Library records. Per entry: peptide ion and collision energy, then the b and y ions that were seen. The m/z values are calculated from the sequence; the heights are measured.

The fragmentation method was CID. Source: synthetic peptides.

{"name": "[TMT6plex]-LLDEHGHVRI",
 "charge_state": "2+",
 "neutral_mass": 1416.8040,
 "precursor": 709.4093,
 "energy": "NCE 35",
 "mzs": [1130.6156, 1075.5643, 1031.5471, 962.4802, 894.4882, 847.4533, 837.4668, 718.4107, 643.8620, 581.3518, 571.3653, 565.8114, 538.2858, 524.3303, 516.2772, 456.3383, 387.2714, 343.2543],
 "intensities": [4, 8, 4, 6, 4, 49, 2, 16, 100, 6, 65, 14, 2, 4, 8, 6, 2, 8],
 "label": ["b8", "y9", "b7", "y8", "b6", "y7", "b5", "y6", "b9++", "y5", "b3", "b8++", "y9++", "y4", "b7++", "b2", "y3", "b1"]}

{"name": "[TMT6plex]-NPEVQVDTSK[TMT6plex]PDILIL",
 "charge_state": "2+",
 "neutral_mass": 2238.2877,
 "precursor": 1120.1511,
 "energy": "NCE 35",
 "mzs": [1896.0891, 1653.9213, 1570.9253, 1556.8684, 1442.8668, 1343.7983, 1228.7714, 1199.6106, 1040.6917, 1011.5308, 948.5482, 941.5198, 896.5039, 884.9777, 827.4642, 797.4355, 778.9379, 683.4338, 669.3769, 570.3085, 344.2131],
 "intensities": [1, 1, 1, 4, 2, 3, 11, 3, 8, 24, 3, 34, 8, 100, 2, 10, 27, 2, 10, 11, 6],
 "label": ["y15", "b11", "y12", "b10", "y11", "y10", "y9", "b9", "y7", "b7", "y15++", "b13++", "b6", "b12++", "b11++", "b5", "b10++", "y6", "b4", "b3", "b1"]}

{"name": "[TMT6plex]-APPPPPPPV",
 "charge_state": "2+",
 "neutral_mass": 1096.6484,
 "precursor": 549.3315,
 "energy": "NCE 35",
 "mzs": [883.5239, 797.4556, 786.4711, 700.4028, 689.4184, 603.3501, 592.3656, 506.2973, 495.3128, 409.2445, 398.2601, 312.1918, 301.2073, 215.1390],
 "intensities": [1, 47, 47, 4, 45, 14, 23, 47, 8, 100, 10, 81, 43, 11],
 "label": ["b7", "y8", "b6", "y7", "b5", "y6", "b4", "y5", "b3", "y4", "b2", "y3", "b1", "y2"]}

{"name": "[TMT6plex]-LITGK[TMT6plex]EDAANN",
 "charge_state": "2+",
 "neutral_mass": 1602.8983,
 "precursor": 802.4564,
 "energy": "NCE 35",
 "mzs": [1357.8091, 1261.6586, 1215.7349, 1148.5745, 1100.7080, 1047.5269, 990.5054, 971.6653, 736.4297, 679.4082, 643.8896, 633.2474, 631.3329, 614.4075, 608.3711, 574.7909, 557.3860, 550.8576, 486.3363, 456.3383, 343.2543, 247.1037],
 "intensities": [4, 9, 2, 9, 1, 6, 1, 2, 66, 19, 12, 2, 4, 3, 100, 2, 6, 16, 3, 11, 11, 2],
 "label": ["b9", "y10", "b7", "y9", "b6", "y8", "y7", "b5", "b10++", "b9++", "b8++", "y6", "y10++", "b4", "b7++", "y9++", "b3", "b6++", "b5++", "b2", "b1", "y2"]}

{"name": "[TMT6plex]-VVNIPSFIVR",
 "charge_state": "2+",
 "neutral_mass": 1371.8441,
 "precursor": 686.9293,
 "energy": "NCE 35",
 "mzs": [1198.7397, 1099.6713, 1044.6200, 986.5872, 945.5516, 839.5188, 831.5087, 752.4868, 718.4246, 655.4340, 621.3719, 542.3500, 534.3398, 522.8137, 473.2794, 428.3070, 416.2580, 387.2714, 359.7159, 329.2386, 274.1874],
 "intensities": [34, 17, 82, 23, 47, 11, 37, 4, 76, 100, 11, 61, 5, 6, 7, 25, 2, 3, 3, 40, 2],
 "label": ["b9", "b8", "y9", "b7", "y8", "b6", "y7", "b5", "y6", "b4", "y5", "b3", "y4", "y9++", "y8++", "b2", "y7++", "y3", "y6++", "b1", "y2"]}

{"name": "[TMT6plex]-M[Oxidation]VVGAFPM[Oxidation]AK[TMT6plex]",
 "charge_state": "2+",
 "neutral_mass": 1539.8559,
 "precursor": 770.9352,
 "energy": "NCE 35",
 "mzs": [1165.5947, 1164.6648, 1094.5576, 1065.5964, 966.5280, 947.5222, 909.5065, 850.4694, 838.4694, 703.4010, 691.4010, 632.3639, 594.3483, 582.8361, 575.3424, 533.3018, 483.7676, 476.2740, 455.2569, 447.3128, 377.2056, 376.2757],
 "intensities": [27, 29, 5, 49, 78, 3, 17, 78, 36, 52, 100, 16, 7, 6, 51, 3, 7, 33, 2, 15, 34, 47],
 "label": ["b9", "y9", "b8", "y8", "y7", "b7", "y6", "b6", "y5", "b5", "y4", "b4", "y3", "y9++", "b3", "y8++", "y7++", "b2", "y6++", "y2", "b1", "y1"]}

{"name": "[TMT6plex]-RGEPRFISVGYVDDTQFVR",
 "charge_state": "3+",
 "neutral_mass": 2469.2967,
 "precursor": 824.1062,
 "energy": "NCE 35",
 "mzs": [1645.8220, 1498.7537, 1385.6696, 1298.6376, 1199.5691, 1148.5999, 1142.5476, 1099.0656, 1085.6417, 1043.0237, 1025.5314, 1014.5129, 979.4843, 961.5021, 949.9916, 910.9783, 880.4159, 853.4648, 795.9514, 765.3890, 746.4171, 664.8854, 650.3621, 636.3747, 586.8405, 572.3354, 571.7775, 549.3143, 543.3245, 443.2928, 413.2483, 386.2713],
 "intensities": [1, 1, 3, 2, 6, 11, 2, 6, 4, 7, 9, 1, 4, 1, 100, 46, 5, 38, 8, 24, 4, 3, 41, 2, 1, 28, 3, 1, 2, 4, 2, 4],
 "label": ["y14", "y13", "y12", "y11", "y10", "b18++", "y9", "b17++", "b7", "y18++", "b16++", "y17++", "y8", "b15++", "y16++", "b14++", "y7", "b13++", "b12++", "y6", "b11++", "b10++", "y5", "b9++", "b8++", "b3", "y9++", "y4", "b7++", "b2", "b5++", "b1"]}

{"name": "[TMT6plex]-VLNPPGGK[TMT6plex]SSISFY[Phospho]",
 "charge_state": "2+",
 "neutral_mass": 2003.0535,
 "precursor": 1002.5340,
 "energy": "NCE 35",
 "mzs": [1675.8293, 1595.9521, 1562.7454, 1508.9200, 1448.7024, 1395.8361, 1351.6497, 1308.8040, 1254.5969, 1221.7720, 1197.5754, 1140.5540, 872.0139, 864.5141, 838.4183, 807.4926, 798.4797, 783.2961, 781.8763, 754.9637, 750.4711, 724.8549, 698.4216, 676.3285, 654.9056, 653.4184, 611.3896, 609.2320, 570.7806, 556.3656, 496.1479, 442.3227, 409.1159, 329.2386],
 "intensities": [11, 2, 8, 3, 65, 2, 24, 3, 28, 7, 6, 3, 44, 8, 3, 7, 46, 3, 4, 91, 3, 14, 17, 7, 14, 7, 13, 2, 2, 100, 4, 27, 2, 17],
 "label": ["y13", "b12", "y12", "b11", "y11", "b10", "y10", "b9", "y9", "b8", "y8", "y7", "b13++", "b7", "y13++", "b6", "b12++", "y6", "y12++", "b11++", "b5", "y11++", "b10++", "y10++", "b9++", "b4", "b8++", "y4", "y7++", "b3", "y3", "b2", "y2", "b1"]}

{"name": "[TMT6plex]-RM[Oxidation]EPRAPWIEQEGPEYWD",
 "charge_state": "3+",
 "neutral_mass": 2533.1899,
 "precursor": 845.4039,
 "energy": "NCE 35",
 "mzs": [1872.8551, 1152.4480, 1108.0438, 1074.9702, 1026.5122, 1023.4054, 1001.4525, 986.5403, 961.9908, 936.9312, 913.4645, 895.3469, 884.9537, 820.4324, 766.3043, 759.4021, 756.4031, 709.2828, 691.8818, 662.3493, 635.3398, 542.3002, 493.7738, 483.1874, 458.2552, 331.6783, 320.1241],
 "intensities": [3, 2, 100, 3, 94, 2, 2, 2, 2, 3, 24, 3, 40, 15, 9, 2, 22, 5, 8, 6, 5, 1, 1, 2, 2, 7, 4],
 "label": ["y15", "y9", "b16++", "y17++", "b15++", "y8", "y16++", "b6", "b14++", "y15++", "b13++", "y7", "b12++", "b11++", "y6", "b4", "b10++", "y5", "b9++", "b3", "b8++", "b7++", "b6++", "y3", "b5++", "b3++", "y2"]}

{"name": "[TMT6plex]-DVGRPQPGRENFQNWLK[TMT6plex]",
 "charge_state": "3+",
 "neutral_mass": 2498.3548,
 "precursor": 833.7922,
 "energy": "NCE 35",
 "mzs": [1307.6946, 1178.6520, 1078.0897, 1064.6090, 1062.5504, 1028.5555, 1006.0084, 1000.0448, 921.9943, 917.5406, 912.9688, 882.4995, 873.4679, 855.9473, 809.4386, 791.9180, 789.4821, 760.9122, 754.4409, 732.4015, 675.4391, 661.3624, 657.3881, 596.8411, 589.8296, 501.2870, 490.2798, 489.3598, 444.2656, 377.7241, 376.2757, 345.1971],
 "intensities": [11, 22, 44, 22, 56, 22, 67, 67, 100, 22, 56, 22, 22, 22, 44, 22, 44, 22, 11, 22, 33, 33, 33, 11, 22, 11, 22, 89, 11, 11, 100, 56],
 "label": ["y8", "y7", "y16++", "y6", "b16++", "y15++", "b15++", "y14++", "y13++", "y5", "b14++", "b6", "y12++", "b13++", "y11++", "b12++", "y4", "y10++", "b5", "y9++", "y3", "b10++", "b4", "b9++", "y7++", "b3", "b7++", "y2", "b2", "b5++", "y1", "b1"]}

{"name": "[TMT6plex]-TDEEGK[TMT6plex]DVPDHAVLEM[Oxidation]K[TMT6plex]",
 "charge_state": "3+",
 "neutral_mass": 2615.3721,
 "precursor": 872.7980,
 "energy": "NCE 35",
 "mzs": [1544.7844, 1383.7504, 1332.7047, 1284.6819, 1233.6364, 1143.5880, 1086.0746, 1072.6022, 1047.5414, 1021.5533, 983.0201, 957.0320, 935.5433, 926.4781, 876.9438, 864.5062, 841.4253, 772.8959, 765.4378, 715.3824, 704.3300, 692.3788, 666.8560, 652.3537, 642.8446, 617.3218, 575.2874, 523.3112, 446.2448, 376.2757],
 "intensities": [3, 9, 6, 9, 22, 6, 12, 31, 9, 3, 12, 6, 3, 22, 3, 9, 25, 100, 19, 3, 9, 19, 28, 6, 9, 62, 3, 6, 9, 9],
 "label": ["b10", "y10", "b8", "y9", "b7", "y16++", "y15++", "y7", "b15++", "y14++", "b14++", "y13++", "y6", "b13++", "b12++", "y5", "b11++", "b10++", "y4", "b9++", "b4", "y10++", "b8++", "y3", "y9++", "b7++", "b3", "y2", "b2", "y1"]}

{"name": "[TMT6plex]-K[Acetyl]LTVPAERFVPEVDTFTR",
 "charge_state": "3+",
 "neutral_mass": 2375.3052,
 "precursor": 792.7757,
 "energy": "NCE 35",
 "mzs": [1412.8463, 1210.6102, 1101.6040, 1063.5419, 1051.0802, 1010.6083, 989.0256, 977.5460, 964.4734, 932.4836, 927.0222, 881.5658, 869.5087, 867.4207, 832.4255, 819.9745, 783.8992, 748.3806, 738.3781, 713.4759, 706.9268, 683.8593, 657.3926, 639.3097, 614.4075, 583.8584, 524.2827, 513.3598, 505.8078, 482.7404, 441.2865, 405.7680, 400.2757],
 "intensities": [2, 5, 10, 4, 5, 6, 17, 8, 17, 10, 100, 3, 4, 1, 8, 15, 3, 2, 7, 19, 17, 11, 6, 2, 5, 15, 49, 6, 2, 2, 3, 1, 8],
 "label": ["b10", "y10", "b17++", "y9", "b16++", "b7", "y17++", "b15++", "y8", "y16++", "b14++", "b6", "b13++", "y7", "y14++", "b12++", "y13++", "y12++", "y6", "b4", "b10++", "y11++", "b9++", "y5", "b3", "b8++", "y4", "b2", "b7++", "y8++", "b6++", "b5++", "b1"]}

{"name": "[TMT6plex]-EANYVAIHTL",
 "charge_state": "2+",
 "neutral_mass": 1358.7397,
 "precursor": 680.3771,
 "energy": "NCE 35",
 "mzs": [1127.6046, 1001.5414, 990.5458, 930.5043, 877.4617, 806.4246, 707.3562, 653.3981, 614.8298, 564.3060, 554.3297, 544.2928, 501.2744, 483.2926, 465.7558, 430.2499, 370.2085, 359.2128],
 "intensities": [2, 5, 64, 3, 30, 11, 6, 1, 100, 84, 3, 4, 3, 3, 5, 4, 12, 4],
 "label": ["b8", "y9", "b7", "y8", "b6", "b5", "b4", "y6", "b9++", "b8++", "y5", "b3", "y9++", "y4", "y8++", "b2", "y3", "b1"]}